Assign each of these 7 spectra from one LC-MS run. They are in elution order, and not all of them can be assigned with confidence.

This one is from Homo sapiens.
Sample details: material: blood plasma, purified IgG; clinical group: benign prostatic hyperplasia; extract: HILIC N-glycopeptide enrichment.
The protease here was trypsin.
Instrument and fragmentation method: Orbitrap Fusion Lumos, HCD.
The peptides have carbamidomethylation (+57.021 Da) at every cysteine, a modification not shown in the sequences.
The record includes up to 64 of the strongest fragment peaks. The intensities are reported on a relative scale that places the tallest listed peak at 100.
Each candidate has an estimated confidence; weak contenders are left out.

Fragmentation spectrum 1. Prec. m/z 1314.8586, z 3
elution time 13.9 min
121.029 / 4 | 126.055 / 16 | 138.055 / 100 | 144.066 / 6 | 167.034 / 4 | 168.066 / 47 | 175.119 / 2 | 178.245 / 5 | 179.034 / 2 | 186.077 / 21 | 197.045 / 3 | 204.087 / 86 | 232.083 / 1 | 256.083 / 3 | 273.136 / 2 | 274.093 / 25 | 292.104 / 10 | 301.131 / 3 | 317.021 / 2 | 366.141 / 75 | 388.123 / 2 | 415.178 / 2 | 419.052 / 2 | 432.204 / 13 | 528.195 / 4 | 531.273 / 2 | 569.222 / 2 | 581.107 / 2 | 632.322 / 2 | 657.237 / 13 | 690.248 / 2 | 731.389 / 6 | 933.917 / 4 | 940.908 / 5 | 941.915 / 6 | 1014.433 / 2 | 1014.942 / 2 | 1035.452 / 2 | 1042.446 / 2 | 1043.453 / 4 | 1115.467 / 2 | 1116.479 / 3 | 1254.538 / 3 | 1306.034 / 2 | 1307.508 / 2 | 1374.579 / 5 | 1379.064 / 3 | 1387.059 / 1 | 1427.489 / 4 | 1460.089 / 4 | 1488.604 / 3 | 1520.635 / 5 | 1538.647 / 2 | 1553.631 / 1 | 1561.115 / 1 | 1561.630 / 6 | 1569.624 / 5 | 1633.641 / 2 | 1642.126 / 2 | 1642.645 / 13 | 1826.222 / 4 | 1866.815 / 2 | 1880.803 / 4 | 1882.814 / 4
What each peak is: -
Likeliest peptide: unknown

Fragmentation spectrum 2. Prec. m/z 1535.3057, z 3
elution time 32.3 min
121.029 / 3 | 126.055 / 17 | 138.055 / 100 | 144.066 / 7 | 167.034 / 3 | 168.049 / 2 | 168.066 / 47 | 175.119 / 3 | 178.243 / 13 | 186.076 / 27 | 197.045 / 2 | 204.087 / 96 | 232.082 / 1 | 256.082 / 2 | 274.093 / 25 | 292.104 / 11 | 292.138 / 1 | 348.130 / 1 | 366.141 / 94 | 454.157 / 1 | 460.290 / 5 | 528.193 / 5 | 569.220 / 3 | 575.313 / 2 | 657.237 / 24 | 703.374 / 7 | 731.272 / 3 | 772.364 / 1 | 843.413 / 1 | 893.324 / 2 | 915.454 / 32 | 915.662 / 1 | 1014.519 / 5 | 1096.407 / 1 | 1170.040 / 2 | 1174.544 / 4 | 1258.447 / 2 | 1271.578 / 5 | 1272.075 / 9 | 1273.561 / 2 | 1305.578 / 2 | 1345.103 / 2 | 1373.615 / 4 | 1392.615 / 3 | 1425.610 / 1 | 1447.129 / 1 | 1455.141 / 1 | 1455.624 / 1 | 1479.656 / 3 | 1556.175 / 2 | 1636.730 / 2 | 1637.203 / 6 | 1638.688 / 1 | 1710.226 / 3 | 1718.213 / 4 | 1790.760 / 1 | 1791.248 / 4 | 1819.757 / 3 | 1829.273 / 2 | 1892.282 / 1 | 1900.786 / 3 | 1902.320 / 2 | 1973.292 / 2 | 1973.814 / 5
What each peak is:
y_1 +R: 175.119
y_4 +TAI: 460.290
y_5 +D: 575.313
y_6 +Q: 703.374
y_8 +PD: 915.454
y_9 +V: 1014.519
y_10 +C: 1174.544
y_11 +M: 1305.578
y_12 +S: 1392.615
y_13 +S: 1479.656
b_15: 1636.730
b_7-NH3: 772.364
b_8-NH3: 843.413
oxonium HexNAc fragment: 138.055
oxonium HexNAc fragment: 144.066
oxonium HexNAc-2H2O: 168.066
oxonium HexNAc-H2O: 186.076
oxonium HexNAc: 204.087
oxonium NeuAc-H2O: 274.093
oxonium NeuAc: 292.104
oxonium HexHexNAc: 366.141
oxonium Hex2HexNAc: 528.193
oxonium HexHexNAcNeuAc: 657.237
Y0++: 1170.040
Y1++: 1271.578
Y1++ isotope: 1272.075
Likeliest peptide: GLTFQQN[Glycan:HexNAc5Hex5Fuc1NeuAc1]ASSMCVPDQDTAIR at M+2
Reliability: 0.90
Next best: none in contention
Mods: an N-glycan of composition HexNAc5Hex5Fuc1NeuAc1 on N7 | Chemical formula: C183H297N35O97S2 | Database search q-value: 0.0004

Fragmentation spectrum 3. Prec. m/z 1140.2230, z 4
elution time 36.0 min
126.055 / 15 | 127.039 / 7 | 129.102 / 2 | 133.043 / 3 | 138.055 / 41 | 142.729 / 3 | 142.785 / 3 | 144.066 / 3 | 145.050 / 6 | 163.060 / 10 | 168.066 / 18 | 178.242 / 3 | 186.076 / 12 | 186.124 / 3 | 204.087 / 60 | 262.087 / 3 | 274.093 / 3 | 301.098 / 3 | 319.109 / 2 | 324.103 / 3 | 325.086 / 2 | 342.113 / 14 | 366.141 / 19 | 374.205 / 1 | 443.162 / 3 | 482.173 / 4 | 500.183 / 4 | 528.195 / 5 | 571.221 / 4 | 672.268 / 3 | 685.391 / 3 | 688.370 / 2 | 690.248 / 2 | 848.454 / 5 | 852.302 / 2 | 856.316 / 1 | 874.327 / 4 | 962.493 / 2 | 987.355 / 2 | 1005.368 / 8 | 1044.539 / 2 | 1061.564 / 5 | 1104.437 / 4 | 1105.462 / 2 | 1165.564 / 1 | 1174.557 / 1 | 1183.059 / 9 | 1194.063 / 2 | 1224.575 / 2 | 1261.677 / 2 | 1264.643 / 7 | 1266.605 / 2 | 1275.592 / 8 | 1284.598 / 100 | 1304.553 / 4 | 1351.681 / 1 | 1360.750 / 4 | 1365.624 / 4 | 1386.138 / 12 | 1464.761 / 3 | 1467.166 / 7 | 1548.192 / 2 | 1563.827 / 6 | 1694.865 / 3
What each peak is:
y_2 +CY: 342.113
y_3 +T: 443.162
y_4 +G: 500.183
y_5 +A: 571.221
y_6 +T: 672.268
y_8 +SD: 874.327
y_9 +M: 1005.368
y_10 +V: 1104.437
y_12 +SL: 1304.553
b_4: 374.205
b_7 +PTL: 685.391
b_8 +Y: 848.454
b_9 +N: 962.493
b_10 +V: 1061.564
b_12 +SL: 1261.677
b_13 +V: 1360.750
y_2-H2O: 324.103
y_4-H2O: 482.173
y_8-H2O: 856.316
y_9-H2O: 987.355
b_10-NH3: 1044.539
oxonium HexNAc fragment: 138.055
oxonium HexNAc fragment: 144.066
oxonium HexNAc-2H2O: 168.066
oxonium HexNAc-H2O: 186.076
oxonium HexNAc: 204.087
oxonium HexHexNAc: 366.141
oxonium Hex2HexNAc: 528.195
Y0++: 1183.059
Y1++: 1284.598
Y2++: 1386.138
Y3++: 1467.166
Y4++: 1548.192
int(GK): 186.124
int(TC): 262.087
int(GTC-H2O): 301.098
int(GTC): 319.109
int(PTLYNV): 688.370
immonium C(cam): 133.043
Likeliest peptide: STGKPTLYNVSLVMSDTAGTCY plus an N-glycan near 2191 Da; its composition is open, taking the precursor as the M+2 isotope peak
Reliability: 0.90
Next best: none in contention

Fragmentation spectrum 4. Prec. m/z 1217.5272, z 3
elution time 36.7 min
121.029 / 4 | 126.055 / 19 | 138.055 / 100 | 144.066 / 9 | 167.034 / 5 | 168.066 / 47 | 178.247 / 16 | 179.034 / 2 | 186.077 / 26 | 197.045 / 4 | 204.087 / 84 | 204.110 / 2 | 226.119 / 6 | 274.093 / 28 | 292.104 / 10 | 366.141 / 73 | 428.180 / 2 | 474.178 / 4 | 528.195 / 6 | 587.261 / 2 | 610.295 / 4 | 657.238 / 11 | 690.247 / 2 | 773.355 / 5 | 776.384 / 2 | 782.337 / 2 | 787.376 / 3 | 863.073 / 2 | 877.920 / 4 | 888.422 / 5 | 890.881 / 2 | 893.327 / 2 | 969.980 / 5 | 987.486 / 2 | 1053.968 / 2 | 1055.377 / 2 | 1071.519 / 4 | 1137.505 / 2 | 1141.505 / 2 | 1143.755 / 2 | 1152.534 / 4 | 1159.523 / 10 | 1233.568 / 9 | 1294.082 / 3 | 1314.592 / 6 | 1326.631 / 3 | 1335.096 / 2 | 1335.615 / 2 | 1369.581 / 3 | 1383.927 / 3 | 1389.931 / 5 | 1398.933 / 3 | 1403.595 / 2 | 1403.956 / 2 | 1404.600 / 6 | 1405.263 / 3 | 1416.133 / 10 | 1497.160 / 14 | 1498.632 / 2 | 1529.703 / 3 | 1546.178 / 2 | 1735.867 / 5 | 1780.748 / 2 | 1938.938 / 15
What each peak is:
y_4: 474.178
y_5 +L: 587.261
y_7 +SL: 787.376
y_8 +T: 888.422
y_9 +V: 987.486
y_12 +PQN: 1326.631
y_14++ +PQ: 776.384
oxonium HexNAc fragment: 138.055
oxonium HexNAc fragment: 144.066
oxonium HexNAc-2H2O: 168.066
oxonium HexNAc-H2O: 186.077
oxonium HexNAc: 204.087
oxonium NeuAc-H2O: 274.093
oxonium NeuAc: 292.104
oxonium HexHexNAc: 366.141
oxonium Hex2HexNAc: 528.195
oxonium HexHexNAcNeuAc: 657.238
Y1++: 969.980
Y2++: 1071.519
Y3++: 1152.534
Y4++: 1233.568
Y5++: 1314.592
Y0: 1735.867
Y1: 1938.938
int(PQ): 226.119
Likeliest peptide: ALPQPQN[Glycan:HexNAc4Hex5NeuAc1]VTSLLGCTH at M+1
Reliability: 0.90
Next best: none in contention
Mods: an N-glycan of composition HexNAc4Hex5NeuAc1 on N7 | Chemical formula: C147H241N27O77S | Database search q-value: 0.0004

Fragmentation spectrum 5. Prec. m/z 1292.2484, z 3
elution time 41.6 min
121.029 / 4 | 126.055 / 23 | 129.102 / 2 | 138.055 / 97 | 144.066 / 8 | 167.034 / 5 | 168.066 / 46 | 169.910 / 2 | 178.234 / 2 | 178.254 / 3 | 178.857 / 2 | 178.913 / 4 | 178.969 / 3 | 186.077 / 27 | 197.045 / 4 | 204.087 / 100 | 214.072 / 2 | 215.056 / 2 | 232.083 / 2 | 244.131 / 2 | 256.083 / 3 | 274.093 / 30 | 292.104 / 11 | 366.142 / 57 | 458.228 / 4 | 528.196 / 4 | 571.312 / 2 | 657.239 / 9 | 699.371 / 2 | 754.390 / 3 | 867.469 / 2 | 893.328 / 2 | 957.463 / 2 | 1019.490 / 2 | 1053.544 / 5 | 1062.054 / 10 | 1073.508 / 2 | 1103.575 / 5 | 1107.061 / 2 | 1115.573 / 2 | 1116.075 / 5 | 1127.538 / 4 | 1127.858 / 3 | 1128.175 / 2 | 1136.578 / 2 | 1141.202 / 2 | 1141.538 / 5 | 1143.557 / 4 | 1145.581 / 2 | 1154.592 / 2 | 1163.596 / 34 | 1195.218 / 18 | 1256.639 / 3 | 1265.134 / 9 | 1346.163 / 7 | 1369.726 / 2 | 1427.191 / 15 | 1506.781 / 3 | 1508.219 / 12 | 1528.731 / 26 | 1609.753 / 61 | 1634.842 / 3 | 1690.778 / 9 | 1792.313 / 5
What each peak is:
y_6: 754.390
y_7 +L: 867.469
b_4: 458.228
b_5 +L: 571.312
b_6 +Q: 699.371
b_10: 1143.557
b_11 +I: 1256.639
b_12 +L: 1369.726
b_13 +H: 1506.781
b_14 +Q: 1634.842
y_1-H2O: 129.102
y_2-NH3: 244.131
oxonium HexNAc fragment: 138.055
oxonium HexNAc fragment: 144.066
oxonium HexNAc-2H2O: 168.066
oxonium HexNAc-H2O: 186.077
oxonium HexNAc: 204.087
oxonium NeuAc-H2O: 274.093
oxonium NeuAc: 292.104
oxonium HexHexNAc: 366.142
oxonium Hex2HexNAc: 528.196
oxonium HexHexNAcNeuAc: 657.239
Y0++: 1062.054
Y1++: 1163.596
Y2++: 1265.134
Y3++: 1346.163
Y4++: 1427.191
Y5++: 1508.219
Likeliest peptide: VDKDLQSLEDILHQVEN[Glycan:HexNAc4Hex4NeuAc1]K
Reliability: 0.90
Next best: none in contention
Mods: an N-glycan of composition HexNAc4Hex4NeuAc1 on N17 | Chemical formula: C158H260N30O81 | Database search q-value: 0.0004

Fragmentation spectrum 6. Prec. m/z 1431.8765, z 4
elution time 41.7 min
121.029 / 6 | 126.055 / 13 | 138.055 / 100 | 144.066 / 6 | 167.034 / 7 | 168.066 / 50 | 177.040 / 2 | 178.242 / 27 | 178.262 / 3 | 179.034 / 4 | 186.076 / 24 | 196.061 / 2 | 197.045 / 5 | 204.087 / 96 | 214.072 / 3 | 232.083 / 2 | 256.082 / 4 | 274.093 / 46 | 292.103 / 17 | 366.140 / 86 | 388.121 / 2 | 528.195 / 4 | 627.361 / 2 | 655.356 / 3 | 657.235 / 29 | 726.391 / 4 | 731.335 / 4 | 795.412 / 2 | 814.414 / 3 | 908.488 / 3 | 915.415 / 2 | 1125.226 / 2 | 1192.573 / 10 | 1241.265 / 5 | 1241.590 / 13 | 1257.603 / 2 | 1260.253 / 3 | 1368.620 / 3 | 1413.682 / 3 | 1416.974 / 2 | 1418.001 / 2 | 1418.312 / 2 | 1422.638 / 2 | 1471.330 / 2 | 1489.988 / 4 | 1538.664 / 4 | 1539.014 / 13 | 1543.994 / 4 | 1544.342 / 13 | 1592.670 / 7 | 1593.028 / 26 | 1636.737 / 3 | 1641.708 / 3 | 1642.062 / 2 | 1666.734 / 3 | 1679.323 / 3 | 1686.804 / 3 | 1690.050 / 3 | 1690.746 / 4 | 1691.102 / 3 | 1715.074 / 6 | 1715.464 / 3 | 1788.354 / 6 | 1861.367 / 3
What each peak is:
y_6: 731.335
y_8 +PS: 915.415
y_10 +WR: 1257.603
y_12 +GV: 1413.682
y_14++ +TI: 814.414
b_6: 655.356
b_7 +A: 726.391
b_8-H2O: 795.412
b_9-H2O: 908.488
a_6: 627.361
oxonium HexNAc fragment: 138.055
oxonium HexNAc fragment: 144.066
oxonium HexNAc-2H2O: 168.066
oxonium HexNAc-H2O: 186.076
oxonium HexNAc: 204.087
oxonium NeuAc-H2O: 274.093
oxonium NeuAc: 292.103
oxonium HexHexNAc: 366.140
oxonium Hex2HexNAc: 528.195
oxonium HexHexNAcNeuAc: 657.235
Y1+++: 1192.573
Y1+Fuc+++: 1241.265
Y2+++: 1260.253
Y0++: 1686.804
Y1++: 1788.354
Y1+Fuc++: 1861.367
Y1+Fuc+++ isotope: 1241.590
Likeliest peptide: FSLLGHASISCTVEN[Glycan:HexNAc4Hex5Fuc1NeuAc2]ETIGVWRPSPPTCEK at M+1
Reliability: 0.90
Next best: none in contention
Mods: an N-glycan of composition HexNAc4Hex5Fuc1NeuAc2 on N15 | Chemical formula: C237H376N46O112S2 | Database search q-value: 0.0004

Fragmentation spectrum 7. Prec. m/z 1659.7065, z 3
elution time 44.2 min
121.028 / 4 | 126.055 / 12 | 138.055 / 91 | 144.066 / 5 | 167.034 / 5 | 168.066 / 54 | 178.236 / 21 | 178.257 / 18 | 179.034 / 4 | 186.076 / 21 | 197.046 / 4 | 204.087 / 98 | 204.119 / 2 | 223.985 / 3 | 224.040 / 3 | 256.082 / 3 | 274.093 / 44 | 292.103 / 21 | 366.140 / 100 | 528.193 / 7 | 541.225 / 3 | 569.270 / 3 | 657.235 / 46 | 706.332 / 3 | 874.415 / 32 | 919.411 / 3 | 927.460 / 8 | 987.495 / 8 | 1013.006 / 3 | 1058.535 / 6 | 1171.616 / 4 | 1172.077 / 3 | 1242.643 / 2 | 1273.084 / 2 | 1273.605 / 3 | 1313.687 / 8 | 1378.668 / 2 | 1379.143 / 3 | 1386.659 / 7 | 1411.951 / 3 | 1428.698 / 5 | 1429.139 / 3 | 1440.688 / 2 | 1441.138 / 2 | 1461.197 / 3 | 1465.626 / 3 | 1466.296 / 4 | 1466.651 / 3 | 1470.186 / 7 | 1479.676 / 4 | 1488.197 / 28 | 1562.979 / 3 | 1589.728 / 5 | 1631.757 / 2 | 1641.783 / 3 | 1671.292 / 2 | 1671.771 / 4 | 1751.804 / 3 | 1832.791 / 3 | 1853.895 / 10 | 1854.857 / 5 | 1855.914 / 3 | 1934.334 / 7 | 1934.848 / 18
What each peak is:
y_5: 569.270
y_6 +H: 706.332
y_8 +PA: 874.415
y_9 +L: 987.495
y_10 +A: 1058.535
y_11 +L: 1171.616
y_12 +A: 1242.643
y_13 +A: 1313.687
y_14 +D: 1428.698
y_18: 1853.895
y_18++: 927.460
y_23++: 1172.077
y_25++ +SD: 1273.084
b_9: 919.411
oxonium HexNAc fragment: 138.055
oxonium HexNAc fragment: 144.066
oxonium HexNAc-2H2O: 168.066
oxonium HexNAc-H2O: 186.076
oxonium HexNAc: 204.087
oxonium NeuAc-H2O: 274.093
oxonium NeuAc: 292.103
oxonium HexHexNAc: 366.140
oxonium Hex2HexNAc: 528.193
oxonium HexHexNAcNeuAc: 657.235
Y0++: 1386.659
Y1++: 1488.197
Y2++: 1589.728
Y4++: 1751.804
Y5++: 1832.791
int(PDNVD): 541.225
Likeliest peptide: N[Glycan:HexNAc4Hex5NeuAc2]ISDGFDGIPDNVDAALALPAHSYSGR
Reliability: 0.90
Next best: none in contention
Mods: an N-glycan of composition HexNAc4Hex5NeuAc2 on N1 | Chemical formula: C204H318N40O103 | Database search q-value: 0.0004